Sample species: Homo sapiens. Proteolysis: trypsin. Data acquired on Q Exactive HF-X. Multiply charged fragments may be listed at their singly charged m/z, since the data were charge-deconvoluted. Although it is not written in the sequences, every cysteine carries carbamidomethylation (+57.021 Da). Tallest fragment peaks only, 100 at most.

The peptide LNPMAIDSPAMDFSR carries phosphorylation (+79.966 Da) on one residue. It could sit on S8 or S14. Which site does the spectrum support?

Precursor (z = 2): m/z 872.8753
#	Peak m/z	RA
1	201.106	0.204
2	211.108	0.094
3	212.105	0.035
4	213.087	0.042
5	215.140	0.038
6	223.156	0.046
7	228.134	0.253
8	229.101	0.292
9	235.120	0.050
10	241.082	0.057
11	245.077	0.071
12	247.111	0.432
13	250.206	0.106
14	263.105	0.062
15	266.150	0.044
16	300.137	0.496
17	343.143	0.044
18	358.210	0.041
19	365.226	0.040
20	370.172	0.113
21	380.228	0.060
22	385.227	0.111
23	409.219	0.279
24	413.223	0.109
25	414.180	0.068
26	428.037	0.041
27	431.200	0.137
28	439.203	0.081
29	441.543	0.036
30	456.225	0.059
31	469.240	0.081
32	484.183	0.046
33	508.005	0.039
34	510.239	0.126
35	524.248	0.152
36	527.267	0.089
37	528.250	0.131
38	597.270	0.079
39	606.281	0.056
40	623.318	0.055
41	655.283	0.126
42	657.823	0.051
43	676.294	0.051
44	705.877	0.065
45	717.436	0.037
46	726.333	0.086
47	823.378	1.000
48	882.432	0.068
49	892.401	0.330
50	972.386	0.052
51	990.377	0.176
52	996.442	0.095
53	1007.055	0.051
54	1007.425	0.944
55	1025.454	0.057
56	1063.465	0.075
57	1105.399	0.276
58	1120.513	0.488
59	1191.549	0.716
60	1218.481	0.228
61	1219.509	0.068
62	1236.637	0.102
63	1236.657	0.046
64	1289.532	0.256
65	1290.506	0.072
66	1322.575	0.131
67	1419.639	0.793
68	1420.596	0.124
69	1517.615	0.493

Agreement with y3+ at 409.219, y4+ at 524.248 and y7+ at 823.378 is found for S8 but not for S14. Answer: S8 (LNPMAIDS(ph)PAMDFSR).

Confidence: very strong
Ions assigned:
201.106	int PM-CO
211.108	b2-NH3+
212.105	int NP
228.134	b2+
229.101	int PM
263.105	int DF
300.137	int PMA
343.143	int NPM
409.219	y3+
413.223	int PMAI
414.180	int NPMA
431.200	int MAID
439.203	b4-NH3+
456.225	b4+
510.239	b5-NH3+
524.248	y4+
527.267	b5+
528.250	int PMAID
623.318	b6-NH3+
655.283	y5+
726.333	y6+
823.378	y7+
892.401	y8-H3PO4+
990.377	y8+
1007.425	y9-H3PO4+
1105.399	y9+
1120.513	y10-H3PO4+
1191.549	y11-H3PO4+
1218.481	y10+
1289.532	y11+
1322.575	y12-H3PO4+
1419.639	y13-H3PO4+
1517.615	y13+